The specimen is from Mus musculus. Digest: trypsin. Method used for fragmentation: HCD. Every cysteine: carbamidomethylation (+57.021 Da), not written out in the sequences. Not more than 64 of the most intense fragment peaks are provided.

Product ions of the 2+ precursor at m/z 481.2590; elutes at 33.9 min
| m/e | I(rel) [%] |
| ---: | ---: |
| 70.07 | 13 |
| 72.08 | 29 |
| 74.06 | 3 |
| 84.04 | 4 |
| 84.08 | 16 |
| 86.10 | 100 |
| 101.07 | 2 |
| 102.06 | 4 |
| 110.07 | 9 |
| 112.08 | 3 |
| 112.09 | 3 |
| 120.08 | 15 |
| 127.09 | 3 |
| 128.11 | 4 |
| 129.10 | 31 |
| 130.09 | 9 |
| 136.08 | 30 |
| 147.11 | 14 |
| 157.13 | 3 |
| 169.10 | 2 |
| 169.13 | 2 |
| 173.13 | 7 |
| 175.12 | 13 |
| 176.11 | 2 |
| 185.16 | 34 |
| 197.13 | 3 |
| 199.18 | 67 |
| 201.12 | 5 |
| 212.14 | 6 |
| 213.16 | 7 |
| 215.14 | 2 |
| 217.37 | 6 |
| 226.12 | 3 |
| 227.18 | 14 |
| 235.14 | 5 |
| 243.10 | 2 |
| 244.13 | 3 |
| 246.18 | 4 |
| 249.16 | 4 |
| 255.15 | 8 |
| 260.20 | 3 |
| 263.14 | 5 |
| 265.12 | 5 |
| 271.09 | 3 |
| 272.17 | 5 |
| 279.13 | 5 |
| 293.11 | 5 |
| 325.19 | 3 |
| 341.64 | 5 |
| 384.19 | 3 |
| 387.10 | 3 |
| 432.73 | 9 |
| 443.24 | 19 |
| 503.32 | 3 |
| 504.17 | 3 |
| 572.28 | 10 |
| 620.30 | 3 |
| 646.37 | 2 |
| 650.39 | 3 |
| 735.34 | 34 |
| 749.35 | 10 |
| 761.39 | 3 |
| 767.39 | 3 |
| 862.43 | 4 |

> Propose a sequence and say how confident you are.
LIYEGNPR
How sure: 95%

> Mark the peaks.
70.07 imm(P) | 84.04 imm(E-H2O) | 86.10 imm(L/I) | 102.06 imm(E) | 112.09 imm(R-NH3) | 136.08 imm(Y) | 175.12 y1 | 199.18 a2 | 227.18 b2 | 255.15 y2-NH3 | 265.12 internal-YE-CO | 272.17 y2 | 293.11 internal-YE | 443.24 y4 | 572.28 y5 | 735.34 y6

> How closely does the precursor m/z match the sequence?
Theory gives m/z 481.2587; the error is then +0.6 ppm.

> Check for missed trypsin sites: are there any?
No.

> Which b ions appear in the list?
b2.

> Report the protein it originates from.
Pyridine nucleotide-disulfide oxidoreductase domain-containing protein 1 (Pyroxd1, Q3TMV7), residues 117 to 124.